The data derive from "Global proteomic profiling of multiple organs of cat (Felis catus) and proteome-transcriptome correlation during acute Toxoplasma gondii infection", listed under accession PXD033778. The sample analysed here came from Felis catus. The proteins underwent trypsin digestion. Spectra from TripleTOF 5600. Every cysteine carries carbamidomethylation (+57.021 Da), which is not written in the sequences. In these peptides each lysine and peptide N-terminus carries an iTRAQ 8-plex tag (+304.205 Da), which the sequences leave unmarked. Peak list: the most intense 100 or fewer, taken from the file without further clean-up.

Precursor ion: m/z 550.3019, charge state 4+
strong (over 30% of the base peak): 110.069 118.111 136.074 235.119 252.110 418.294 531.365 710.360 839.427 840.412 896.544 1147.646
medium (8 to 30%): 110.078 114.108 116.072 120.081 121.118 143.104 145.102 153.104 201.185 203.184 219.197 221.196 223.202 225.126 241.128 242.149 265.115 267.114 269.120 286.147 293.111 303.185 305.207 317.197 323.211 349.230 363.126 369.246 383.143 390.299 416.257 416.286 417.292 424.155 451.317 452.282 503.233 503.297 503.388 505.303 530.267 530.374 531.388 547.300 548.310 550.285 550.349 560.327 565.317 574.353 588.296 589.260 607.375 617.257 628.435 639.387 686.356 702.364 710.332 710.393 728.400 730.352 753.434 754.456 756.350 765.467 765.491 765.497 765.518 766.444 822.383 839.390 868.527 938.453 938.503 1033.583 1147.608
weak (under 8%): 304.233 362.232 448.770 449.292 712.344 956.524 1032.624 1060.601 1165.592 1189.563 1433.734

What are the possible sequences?
1) LLPHMHNIVEYMLQR: 99%

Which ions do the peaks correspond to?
[(416.257, "y3"), (547.300, "y4"), (710.360, "y5"), (839.390, "y6"), (1165.592, "y9"), (418.294, "b1"), (531.388, "b2"), (628.435, "b3"), (765.491, "b4"), (896.544, "b5"), (448.770, "b5++"), (1033.583, "b6"), (1147.646, "b7"), (286.147, "y2-NH3"), (530.267, "y4-NH3"), (822.383, "y6-NH3"), (1147.608, "y9-H2O"), (565.317, "b7-H2O++"), (390.299, "a1"), (503.388, "a2"), (424.155, "int EYM"), (617.257, "int PHMHN"), (110.069, "immonium H"), (136.074, "immonium Y"), (114.108, "reporter ion"), (118.111, "reporter ion"), (121.118, "reporter ion")]

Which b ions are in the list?
b1, b2, b3, b4, b5, b6 and b7.

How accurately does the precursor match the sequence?
The calculated m/z comes out at 550.3024, for an error of -1.0 ppm.